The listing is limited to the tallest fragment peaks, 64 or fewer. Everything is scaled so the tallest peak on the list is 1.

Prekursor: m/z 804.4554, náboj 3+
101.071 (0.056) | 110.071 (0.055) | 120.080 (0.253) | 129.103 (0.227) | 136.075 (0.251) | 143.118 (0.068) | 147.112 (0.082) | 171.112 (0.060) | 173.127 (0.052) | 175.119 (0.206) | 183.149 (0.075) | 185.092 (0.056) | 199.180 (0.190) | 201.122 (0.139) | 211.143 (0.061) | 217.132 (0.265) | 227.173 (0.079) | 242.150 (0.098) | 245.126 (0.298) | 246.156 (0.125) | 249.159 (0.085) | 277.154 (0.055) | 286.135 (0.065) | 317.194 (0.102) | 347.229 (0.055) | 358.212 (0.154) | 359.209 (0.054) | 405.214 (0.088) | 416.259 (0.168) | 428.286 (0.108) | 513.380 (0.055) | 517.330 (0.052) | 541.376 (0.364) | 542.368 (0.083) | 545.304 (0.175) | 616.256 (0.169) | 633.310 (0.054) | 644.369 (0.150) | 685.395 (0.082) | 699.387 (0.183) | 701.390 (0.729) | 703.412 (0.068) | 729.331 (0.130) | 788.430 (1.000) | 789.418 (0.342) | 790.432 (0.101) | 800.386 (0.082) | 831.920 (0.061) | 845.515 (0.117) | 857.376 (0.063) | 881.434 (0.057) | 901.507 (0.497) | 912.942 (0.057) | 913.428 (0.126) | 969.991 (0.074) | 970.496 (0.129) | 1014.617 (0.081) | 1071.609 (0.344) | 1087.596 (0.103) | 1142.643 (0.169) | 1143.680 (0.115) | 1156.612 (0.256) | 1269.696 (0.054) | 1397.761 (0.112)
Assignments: y(1) +R 175.12 | y(2) +A 246.16 | y(3) +A 317.19 | y(4) +V 416.26 | y(5) +E 545.30 | y(6) +V 644.37 | y(7) +G 701.39 | y(8) +S 788.43 | y(9) +L 901.51 | y(11) +GL 1071.61 | y(12) +A 1142.64 | b(4) 428.29 | b(5) +L 541.38 | b(12) 1156.61 | b(13) +I 1269.70 | b(15) +AG 1397.76 | b(15)^2 699.39 | b(2)-17 211.14 | internal-GL-28 143.12 | internal-GL 171.11 | internal-VT-28 173.13 | internal-PS 185.09 | internal-LL-28 199.18 | internal-VT 201.12 | internal-LL 227.17 | internal-IAG 242.15
Candidate: KVTVLPSTSAGDIAGLLSGVEVAAR (99%)
Formula: C105H183N29O35
Calculated monoisotopic mass: 2410.3431 Da
Error: +0.5 ppm
Matched intensity: 56%
Bond coverage: 15 of 24
Precursor neutral mass: 2410.344 Da
Order not shown by the fragments: K1-V4, P6-D12

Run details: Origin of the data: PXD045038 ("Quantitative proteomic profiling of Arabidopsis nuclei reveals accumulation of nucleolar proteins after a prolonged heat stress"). In terms of species, the sample is from Arabidopsis thaliana. Protease: trypsin. MS/MS acquired on Q Exactive Plus.